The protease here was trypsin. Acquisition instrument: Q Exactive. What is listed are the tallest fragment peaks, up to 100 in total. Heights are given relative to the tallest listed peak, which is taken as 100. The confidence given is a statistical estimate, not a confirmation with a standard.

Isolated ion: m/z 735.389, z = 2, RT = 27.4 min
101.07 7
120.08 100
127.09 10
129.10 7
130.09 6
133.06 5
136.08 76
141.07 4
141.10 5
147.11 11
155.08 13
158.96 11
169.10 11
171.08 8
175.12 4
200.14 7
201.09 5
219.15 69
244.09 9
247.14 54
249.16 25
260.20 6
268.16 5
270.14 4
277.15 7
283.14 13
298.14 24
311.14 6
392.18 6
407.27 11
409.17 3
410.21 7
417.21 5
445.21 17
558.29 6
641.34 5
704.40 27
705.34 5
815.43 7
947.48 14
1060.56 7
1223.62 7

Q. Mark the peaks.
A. 147.11 is y1+ | 260.20 is y2+ | 407.27 is y3+ | 704.40 is y6+ | 947.48 is y8+ | 1060.56 is y9+ | 1223.62 is y10+ | 247.14 is b2+ | 410.21 is b3+ | 129.10 is y1-H2O+ | 130.09 is y1-NH3+ | 815.43 is y7-NH3+ | 219.15 is a2+ | 141.10 is internal PA-CO | 169.10 is internal PA | 201.09 is internal AE | 244.09 is internal DQ | 249.16 is internal YI-CO | 277.15 is internal YI | 283.14 is internal FY-CO | 298.14 is internal PAE | 311.14 is internal FY | 392.18 is internal YID | 445.21 is internal PAEF | 558.29 is internal PAEFI | 101.07 is imm Q | 120.08 is imm F | 136.08 is imm Y

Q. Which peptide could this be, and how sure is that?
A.
  VFYIDQPAEFIK [secure]

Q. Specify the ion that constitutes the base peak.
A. You are looking at imm F at m/z 120.08, which corresponds to the immonium ion of phenylalanine.

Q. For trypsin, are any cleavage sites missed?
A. No missed cleavages.

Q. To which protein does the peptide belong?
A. Cadherin-13 (CDH13, A0A9L0RCK4), residues 34 to 45.